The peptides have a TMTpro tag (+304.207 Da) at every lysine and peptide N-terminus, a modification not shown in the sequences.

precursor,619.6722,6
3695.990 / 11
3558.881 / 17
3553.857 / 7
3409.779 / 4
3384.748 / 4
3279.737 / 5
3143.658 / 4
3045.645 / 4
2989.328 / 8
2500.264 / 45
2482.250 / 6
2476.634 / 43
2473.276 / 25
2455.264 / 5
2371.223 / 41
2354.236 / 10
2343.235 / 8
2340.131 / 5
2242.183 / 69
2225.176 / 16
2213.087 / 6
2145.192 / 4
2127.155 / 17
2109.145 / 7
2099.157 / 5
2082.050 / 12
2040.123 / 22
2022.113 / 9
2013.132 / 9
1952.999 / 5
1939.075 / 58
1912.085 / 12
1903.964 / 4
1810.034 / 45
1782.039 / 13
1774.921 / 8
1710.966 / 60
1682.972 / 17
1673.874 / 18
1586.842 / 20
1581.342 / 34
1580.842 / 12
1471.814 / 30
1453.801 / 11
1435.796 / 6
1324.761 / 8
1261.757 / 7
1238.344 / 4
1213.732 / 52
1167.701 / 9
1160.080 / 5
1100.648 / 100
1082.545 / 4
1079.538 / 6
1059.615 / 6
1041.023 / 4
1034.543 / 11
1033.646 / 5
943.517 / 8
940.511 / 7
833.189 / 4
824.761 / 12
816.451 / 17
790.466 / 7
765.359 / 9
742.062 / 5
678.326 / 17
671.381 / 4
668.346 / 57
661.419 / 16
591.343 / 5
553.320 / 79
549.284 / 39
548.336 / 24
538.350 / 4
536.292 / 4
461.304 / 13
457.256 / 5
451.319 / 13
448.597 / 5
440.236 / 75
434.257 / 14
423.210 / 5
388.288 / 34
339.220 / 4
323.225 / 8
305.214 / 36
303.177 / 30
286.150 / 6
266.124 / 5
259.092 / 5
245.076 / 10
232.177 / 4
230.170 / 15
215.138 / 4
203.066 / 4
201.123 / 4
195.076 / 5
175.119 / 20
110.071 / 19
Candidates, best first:
#1 EDESIRPFKVETSDEEIKDLHQR | 0.99
PTMs: only the fixed ones | Elemental formula: C143[13C]21H265N37[15N]6O53 | Theoretical neutral mass: 3711.9890 Da | Error: +0.2 ppm | Cleavages seen: 19 of 22 | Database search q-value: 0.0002 | Protein match: Epoxide hydrolase 1 (Ephx1, Q9D379) | Protein positions: 44-66 | Observed mass: 3711.990 Da
Fragment ions: {"175.12": "y1", "303.18": "y2", "440.24": "y3", "553.32": "y4", "668.35": "y5", "1100.65": "y6", "1213.73": "y7", "1471.81": "y9", "1586.84": "y10", "1673.87": "y11", "1774.92": "y12", "1903.96": "y13", "3279.74": "y22", "434.26": "b1", "549.28": "b2", "678.33": "b3", "765.36": "b4", "1034.54": "b6", "1710.97": "b9", "1810.03": "b10", "1939.08": "b11", "2040.12": "b12", "2127.16": "b13", "2242.18": "b14", "2371.22": "b15", "2500.26": "b16", "3045.65": "b18", "1580.84": "b19 2+", "286.15": "y2-NH3", "423.21": "y3-NH3", "536.29": "y4-NH3", "1324.76": "y8-H2O", "1453.80": "y9-H2O", "2022.11": "b12-H2O", "2109.15": "b13-H2O", "2482.25": "b16-H2O", "3143.66": "b19-NH3", "1682.97": "a9", "1782.04": "a10", "2099.16": "a13", "2343.24": "a15", "1238.34": "precursor 3+", "201.12": "internal SI", "203.07": "internal SD", "245.08": "internal DE", "259.09": "internal EE", "266.12": "internal HQ", "548.34": "internal KD", "661.42": "internal KVE", "790.47": "internal EIKD", "110.07": "immonium H", "305.21": "whole tag", "1581.34": "b19 2+ M+1"}

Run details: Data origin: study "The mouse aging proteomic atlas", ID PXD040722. The sample was sourced from Mus musculus. Sample conditions: strain: C57BL/6J; genotype: wild type; mixed in run: ages 6, 15, 24 and 30 months. The peptides come from proteins digested with trypsin. The instrument in this experiment was Orbitrap Fusion Lumos.